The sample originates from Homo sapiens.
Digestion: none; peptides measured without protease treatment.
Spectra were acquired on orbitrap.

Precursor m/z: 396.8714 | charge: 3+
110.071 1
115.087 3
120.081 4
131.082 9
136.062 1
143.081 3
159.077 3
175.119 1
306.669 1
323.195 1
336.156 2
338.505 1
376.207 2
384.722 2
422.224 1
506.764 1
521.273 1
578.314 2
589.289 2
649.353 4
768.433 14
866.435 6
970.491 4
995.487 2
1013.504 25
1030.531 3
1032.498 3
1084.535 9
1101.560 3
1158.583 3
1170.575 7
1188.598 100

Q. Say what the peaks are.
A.
* 110.071 = imm(H)
* 120.081 = imm(F)
* 131.082 = a2
* 159.077 = b2
* 175.119 = y1
* 306.669 = y5++
* 376.207 = y6-NH3++
* 384.722 = y6++
* 506.764 = y8-H2O++
* 768.433 = y6
* 866.435 = y7-NH3
* 1013.504 = y8-NH3
* 1030.531 = y8
* 1084.535 = y9-NH3
* 1101.560 = y9
* 1188.598 = prec

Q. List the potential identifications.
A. SAFDRSHRGR
Match probability: 99%

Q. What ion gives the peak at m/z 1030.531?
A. The peak at m/z 1030.531 belongs to y8, i.e. the last 8 residues (FDRSHRGR), charge 1+.

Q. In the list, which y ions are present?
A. y1, y5, y6, y8 and y9.